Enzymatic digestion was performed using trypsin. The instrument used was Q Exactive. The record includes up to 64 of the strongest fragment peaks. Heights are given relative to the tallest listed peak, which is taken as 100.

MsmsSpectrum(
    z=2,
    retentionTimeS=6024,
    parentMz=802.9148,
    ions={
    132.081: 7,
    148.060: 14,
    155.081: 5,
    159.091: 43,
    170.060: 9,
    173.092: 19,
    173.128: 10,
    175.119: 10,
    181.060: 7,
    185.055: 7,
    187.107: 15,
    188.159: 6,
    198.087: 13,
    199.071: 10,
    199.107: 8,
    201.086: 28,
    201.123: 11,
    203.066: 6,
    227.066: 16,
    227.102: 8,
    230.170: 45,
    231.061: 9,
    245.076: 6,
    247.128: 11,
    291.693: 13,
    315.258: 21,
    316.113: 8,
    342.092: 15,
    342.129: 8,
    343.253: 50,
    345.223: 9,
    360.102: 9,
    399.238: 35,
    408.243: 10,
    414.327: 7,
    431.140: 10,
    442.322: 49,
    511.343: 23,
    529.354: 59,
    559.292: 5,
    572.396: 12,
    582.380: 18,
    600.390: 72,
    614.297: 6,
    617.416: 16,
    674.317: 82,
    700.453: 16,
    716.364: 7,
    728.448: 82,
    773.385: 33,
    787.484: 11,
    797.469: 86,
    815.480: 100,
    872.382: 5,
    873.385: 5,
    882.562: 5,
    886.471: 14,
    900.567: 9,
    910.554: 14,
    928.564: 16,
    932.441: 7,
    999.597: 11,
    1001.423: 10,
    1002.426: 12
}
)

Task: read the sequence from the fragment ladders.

Neutral precursor mass: 1603.815 Da, from m/z 802.9148 at charge 2+.

In the b series, reading runs from the N-terminus and begins at a proton (1.007):
b1 343.253: +342.246 = L/I with the terminal +229.16
b2 442.322: +99.069 = V
b3 529.354: +87.032 = S
b4 600.390: +71.036 = A
b5 728.448: +128.058 = Q
b6 815.480: +87.032 = S
b7 928.564: +113.084 = L/I
b8 999.597: +71.033 = A
Beyond the last b ion, up to the whole peptide (MH+, less water): 587.21 = a gap of unknown composition

The steps fix (+229.16)-LVSAQSLA<587.21>, where a mass stands for residues that they leave open. L = Leu or Ile.

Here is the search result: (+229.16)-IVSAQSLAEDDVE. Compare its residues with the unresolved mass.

587.21: EDDVE, 587.207 by calculation
Calculated mass 1603.814 Da; observed 1603.815 Da.

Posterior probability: 99%
Fragment ions:
  815.48 b6
  797.47 b6-H2O
  728.45 b5
  600.39 b4
  529.35 b3
  343.25 b1
  442.32 b2
  230.17 intact tag
  201.09 internal AE
  511.34 b3-H2O
  315.26 a1
  173.09 internal AE-CO
  582.38 b4-H2O
  227.07 internal ED-H2O
  700.45 a5
  928.56 b7
  342.09 internal EDD-H2O
  187.11 internal VS
  148.06 y1
  910.55 b7-H2O
  572.40 a4
  787.48 a6
  999.60 b8
  201.12 internal SL
  247.13 y2
  431.14 internal AEDD
  173.13 internal SL-CO
  900.57 a7
  360.10 internal EDD
  231.06 internal DD
  316.11 internal AED
  414.33 a2
  245.08 internal ED
  203.07 internal DD-CO
Probably co-isolated: (+229.16)-EAEDVIWEDSASENQEGLR, charge 3, m/z 802.71; its peaks: y1 175.12, y3 345.22, b3 559.29, b4 674.32, y6 716.36, b5 773.39, b6 886.47, y8 932.44